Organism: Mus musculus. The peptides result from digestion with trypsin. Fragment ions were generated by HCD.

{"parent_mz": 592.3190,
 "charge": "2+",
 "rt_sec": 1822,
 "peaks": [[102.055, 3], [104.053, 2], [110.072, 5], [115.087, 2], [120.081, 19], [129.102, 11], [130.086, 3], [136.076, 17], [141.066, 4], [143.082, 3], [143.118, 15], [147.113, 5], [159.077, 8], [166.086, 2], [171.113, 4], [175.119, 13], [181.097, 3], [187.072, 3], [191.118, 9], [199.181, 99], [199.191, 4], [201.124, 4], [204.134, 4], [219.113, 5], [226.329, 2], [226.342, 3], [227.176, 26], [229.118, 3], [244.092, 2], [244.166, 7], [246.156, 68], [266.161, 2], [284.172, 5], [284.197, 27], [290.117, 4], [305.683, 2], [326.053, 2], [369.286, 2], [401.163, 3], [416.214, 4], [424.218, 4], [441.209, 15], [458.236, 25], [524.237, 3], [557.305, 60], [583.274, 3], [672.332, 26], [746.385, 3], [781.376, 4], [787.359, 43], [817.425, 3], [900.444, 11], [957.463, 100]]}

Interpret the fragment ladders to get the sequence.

The precursor sits at m/z 592.3190 with charge 2+, so the neutral mass is 1182.623 Da.

y-ion series, C-terminus onward, starting at 19.018 (water plus a proton):
y1 175.119: +156.101 = R
y2 246.156: +71.037 = A
y4 458.236: +212.080 = possibly D + P
y5 557.305: +99.069 = V
y6 672.332: +115.027 = D
y7 787.359: +115.027 = D
y8 900.444: +113.085 = L/I
y9 957.463: +57.019 = G
Remainder from the last y ion to MH+: 226.17 = maybe L/I + L/I

Here is the b series, read from the N-terminus and starting from a proton (1.007):
b2 227.176: +226.169 = maybe L/I + L/I
b3 284.197: +57.021 = G

Sequence with mass gaps: (226.169 Da)GLDDV(212.080 Da)AR. Read L as L or I.

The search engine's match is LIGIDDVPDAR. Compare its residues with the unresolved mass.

226.169 Da is LI, whose residues add up to 226.168.
212.080 Da is PD, whose residues add up to 212.080.
Calculated mass 1182.624 Da; observed 1182.623 Da.

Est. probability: 99%
Peak identities: int IG-28 at 143.118, int DA-28 at 159.077, int IG at 171.113, y1 at 175.119, int DA at 187.072, a2 at 199.181, int ID-28 at 201.124, b2 at 227.176, int ID at 229.118, y2 at 246.156, b3 at 284.197, y4-17 at 441.209, y4 at 458.236, y5 at 557.305, y6 at 672.332, y7 at 787.359, y8 at 900.444, y9 at 957.463